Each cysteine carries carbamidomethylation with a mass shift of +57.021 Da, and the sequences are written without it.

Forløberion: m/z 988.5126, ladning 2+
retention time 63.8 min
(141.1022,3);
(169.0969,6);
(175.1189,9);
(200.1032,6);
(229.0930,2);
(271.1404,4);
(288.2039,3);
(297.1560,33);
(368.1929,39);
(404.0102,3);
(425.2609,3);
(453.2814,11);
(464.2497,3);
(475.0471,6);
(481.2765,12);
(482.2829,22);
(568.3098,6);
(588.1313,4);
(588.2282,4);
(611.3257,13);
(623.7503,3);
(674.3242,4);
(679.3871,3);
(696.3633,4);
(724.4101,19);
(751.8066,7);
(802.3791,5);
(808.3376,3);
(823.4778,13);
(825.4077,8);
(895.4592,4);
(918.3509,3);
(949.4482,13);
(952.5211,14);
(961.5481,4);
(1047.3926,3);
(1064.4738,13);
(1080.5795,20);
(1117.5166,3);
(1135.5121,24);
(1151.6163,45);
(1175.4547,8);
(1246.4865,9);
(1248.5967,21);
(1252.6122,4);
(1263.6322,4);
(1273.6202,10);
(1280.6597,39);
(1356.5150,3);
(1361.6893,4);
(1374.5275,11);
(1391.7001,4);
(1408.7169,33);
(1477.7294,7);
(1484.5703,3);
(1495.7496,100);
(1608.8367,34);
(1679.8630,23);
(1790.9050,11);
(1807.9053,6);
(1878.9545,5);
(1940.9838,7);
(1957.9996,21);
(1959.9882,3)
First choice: PAQALSQEAQEVLEGHLR, 99%
Modifications: none; Bond coverage: 17 of 17; Precursor neutral mass: 1975.011 Da; Stretches of unproven order: none
Ion assignments:
  141.1022 a(2)
  169.0969 b(2)
  175.1189 y(1)
  200.1032 int(AQ)
  271.1404 int(AQA)
  288.2039 y(2)
  297.1560 b(3)
  368.1929 b(4)
  425.2609 y(3)
  453.2814 a(5)
  464.2497 b(5)-NH3
  481.2765 b(5)
  482.2829 y(4)
  568.3098 b(6)
  611.3257 y(5)
  696.3633 b(7)
  724.4101 y(6)
  823.4778 y(7)
  825.4077 b(8)
  895.4592 y(16)-H2O^2
  952.5211 y(8)
  1080.5795 y(9)
  1151.6163 y(10)
  1252.6122 b(12)
  1263.6322 y(11)-NH3
  1280.6597 y(11)
  1391.7001 y(12)-NH3
  1408.7169 y(12)
  1477.7294 b(14)-NH3
  1495.7496 y(13)
  1608.8367 y(14)
  1679.8630 y(15)
  1790.9050 y(16)-NH3
  1878.9545 y(17)

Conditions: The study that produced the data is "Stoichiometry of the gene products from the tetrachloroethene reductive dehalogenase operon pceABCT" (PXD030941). The sample was digested using trypsin. Data acquired on Orbitrap Exploris 480.